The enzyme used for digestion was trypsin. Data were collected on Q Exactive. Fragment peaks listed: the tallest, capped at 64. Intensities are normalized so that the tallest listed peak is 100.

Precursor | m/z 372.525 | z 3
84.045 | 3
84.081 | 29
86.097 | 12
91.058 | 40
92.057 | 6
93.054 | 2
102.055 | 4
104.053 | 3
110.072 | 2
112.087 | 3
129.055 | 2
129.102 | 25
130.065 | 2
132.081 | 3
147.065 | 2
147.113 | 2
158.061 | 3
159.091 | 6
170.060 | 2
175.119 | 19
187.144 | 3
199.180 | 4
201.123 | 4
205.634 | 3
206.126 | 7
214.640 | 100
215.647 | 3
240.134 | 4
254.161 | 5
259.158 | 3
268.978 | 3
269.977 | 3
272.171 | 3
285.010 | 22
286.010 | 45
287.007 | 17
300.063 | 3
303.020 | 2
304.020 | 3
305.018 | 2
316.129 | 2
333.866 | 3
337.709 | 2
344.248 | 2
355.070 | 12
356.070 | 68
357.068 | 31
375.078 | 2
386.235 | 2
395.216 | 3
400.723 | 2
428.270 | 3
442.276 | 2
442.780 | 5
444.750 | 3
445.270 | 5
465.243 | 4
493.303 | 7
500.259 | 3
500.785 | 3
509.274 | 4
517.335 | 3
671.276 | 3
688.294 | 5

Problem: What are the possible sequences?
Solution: WEEKDPRR, high, 85%

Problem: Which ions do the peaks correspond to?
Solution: imm. E-H2O = 84.045 | imm. K-NH3 = 84.081 | imm. E = 102.055 | imm. R-NH3 = 112.087 | imm. W = 159.091 | y(1) = 175.119 | y(3)-NH3++ = 206.126 | y(3)++ = 214.640 | b(2) = 316.129 | y(6)++ = 400.723 | y(3) = 428.270 | y(7)++ = 465.243 | b(5) = 688.294

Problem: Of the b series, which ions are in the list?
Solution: b2 and b5.

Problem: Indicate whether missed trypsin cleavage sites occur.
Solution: Yes, 2: after K4 and R7.

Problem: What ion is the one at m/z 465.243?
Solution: That's y(7)++ at m/z 465.243, in other words the last 7 residues (EEKDPRR), charge 2+.